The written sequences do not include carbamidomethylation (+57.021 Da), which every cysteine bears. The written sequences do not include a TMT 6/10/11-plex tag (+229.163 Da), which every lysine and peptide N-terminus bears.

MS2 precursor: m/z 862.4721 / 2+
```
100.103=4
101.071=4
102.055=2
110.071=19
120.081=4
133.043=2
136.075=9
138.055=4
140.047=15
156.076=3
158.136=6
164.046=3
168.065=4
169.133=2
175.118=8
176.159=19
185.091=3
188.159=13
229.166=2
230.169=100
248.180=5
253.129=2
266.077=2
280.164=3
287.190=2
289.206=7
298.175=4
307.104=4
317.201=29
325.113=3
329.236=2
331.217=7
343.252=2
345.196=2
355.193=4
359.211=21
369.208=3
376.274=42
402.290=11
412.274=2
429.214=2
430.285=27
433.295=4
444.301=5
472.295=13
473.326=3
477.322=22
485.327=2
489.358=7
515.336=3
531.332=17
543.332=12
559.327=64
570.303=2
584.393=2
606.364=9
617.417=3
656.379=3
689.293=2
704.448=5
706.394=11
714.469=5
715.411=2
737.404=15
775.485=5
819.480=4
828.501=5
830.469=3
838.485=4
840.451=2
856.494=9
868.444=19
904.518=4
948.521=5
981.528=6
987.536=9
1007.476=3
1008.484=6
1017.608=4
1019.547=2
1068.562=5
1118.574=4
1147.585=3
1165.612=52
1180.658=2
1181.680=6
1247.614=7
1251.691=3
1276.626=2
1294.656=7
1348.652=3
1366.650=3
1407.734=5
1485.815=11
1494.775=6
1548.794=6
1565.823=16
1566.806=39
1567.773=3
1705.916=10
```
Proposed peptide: SLEPSIMMETK
How sure: 0.99
Modifications: only the fixed ones; Monoisotopic mass: 1722.9302 Da; Mass error: -0.3 ppm; Intensity explained: 55%; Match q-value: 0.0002; Precursor neutral mass: 1722.930 Da; Order taken from the database: none
Labelled peaks:
230.17 → cleaved tag
559.33 → b3
1165.61 → y8
376.27 → y1
317.20 → b1
430.29 → b2
477.32 → y2
868.44 → y5
531.33 → a3
737.40 → y4
402.29 → a2
987.54 → b7
606.36 → y3
856.49 → b6
1294.66 → y9
1247.61 → b9
289.21 → a1
981.53 → y6
828.50 → a6
1068.56 → y7
1407.73 → y10
1118.57 → b8
838.49 → b6-H2O
298.18 → internal PSI
656.38 → b4
1348.65 → b10
185.09 → internal PS
280.16 → internal PSI-H2O
102.06 → imm. E
412.27 → b2-H2O
429.21 → internal PSIM
689.29 → internal PSIMME

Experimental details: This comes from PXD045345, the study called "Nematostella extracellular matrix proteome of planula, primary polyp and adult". Taxon: Nematostella vectensis. Sample conditions: material: decellularized mesoglea (extracellular matrix). Cleaved with trypsin. For these measurements the instrument was Q Exactive.